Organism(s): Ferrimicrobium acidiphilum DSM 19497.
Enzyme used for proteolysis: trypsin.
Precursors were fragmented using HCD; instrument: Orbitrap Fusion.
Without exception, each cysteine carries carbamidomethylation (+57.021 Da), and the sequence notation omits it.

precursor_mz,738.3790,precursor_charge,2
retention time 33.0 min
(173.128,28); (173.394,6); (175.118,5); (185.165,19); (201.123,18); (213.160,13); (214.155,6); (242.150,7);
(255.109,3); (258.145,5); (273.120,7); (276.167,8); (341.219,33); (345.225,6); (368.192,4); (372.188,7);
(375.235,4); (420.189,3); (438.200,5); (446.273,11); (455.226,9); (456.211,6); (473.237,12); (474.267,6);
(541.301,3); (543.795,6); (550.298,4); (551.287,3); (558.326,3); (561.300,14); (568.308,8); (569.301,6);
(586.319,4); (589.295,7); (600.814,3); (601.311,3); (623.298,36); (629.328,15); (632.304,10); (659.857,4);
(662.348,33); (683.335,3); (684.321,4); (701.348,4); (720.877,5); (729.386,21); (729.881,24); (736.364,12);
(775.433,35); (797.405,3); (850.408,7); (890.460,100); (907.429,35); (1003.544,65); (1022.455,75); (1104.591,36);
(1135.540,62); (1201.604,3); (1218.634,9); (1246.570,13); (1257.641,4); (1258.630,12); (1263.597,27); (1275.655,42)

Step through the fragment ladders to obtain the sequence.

Precursor: m/z 738.3790; charge: 2+; neutral mass: 1474.743 Da.

y ions, from the C-terminus, starting at water plus a proton (19.018):
y1 175.118: +156.100 = R
y3 345.225: +170.107 = perhaps A + V, or G + L/I (order unknown)
y4 474.267: +129.042 = E
y5 589.295: +115.028 = D
y6 736.364: +147.069 = F
y7 850.408: +114.044 = N
y8 907.429: +57.021 = G
y9 1022.455: +115.026 = D
y10 1135.540: +113.085 = L/I
y11 1263.597: +128.057 = Q
Delta (MH+ - last y): 212.15 = perhaps L/I + V (order unknown)

b ladder from the N-terminus, baseline proton = 1.007:
b2 213.160: +212.153 = perhaps L/I + V (order unknown)
b3 341.219: +128.059 = Q

These singly charged ions give only part of the sequence: [gap 212.153]QLDGNFDE[gap 170.107]R. Leu and Ile weigh the same, so both are written L.

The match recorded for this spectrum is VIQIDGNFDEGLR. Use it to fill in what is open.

Gap 212.153 -> VI (212.152)
Gap 170.107 -> GL (170.106)
Total: 1474.742 Da calculated, 1474.743 Da from the precursor.

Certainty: near certain
Fragment assignments:
y_1 175.12
a_2 185.17
b_2 213.16
b_3 341.22
y_3 345.23
y_4 474.27
y_5 589.30
y_11-H2O++ 623.30
y_11++ 632.30
y_6 736.36
y_7 850.41
y_8 907.43
y_9 1022.46
y_10 1135.54
y_11-NH3 1246.57
y_11 1263.60
Further peaks fit a co-eluting peptide: SLGNTLDLTDAVTR [z=2] - b_2 201.12, b_3 258.15, y_2 276.17, b_4 372.19, y_3 375.24, y_4 446.27, b_5 473.24, y_5 561.30, b_6 586.32, y_6 662.35, b_7 701.35, y_7 775.43, y_8 890.46, y_9 1003.54, y_10 1104.59, y_11 1218.63, y_12 1275.66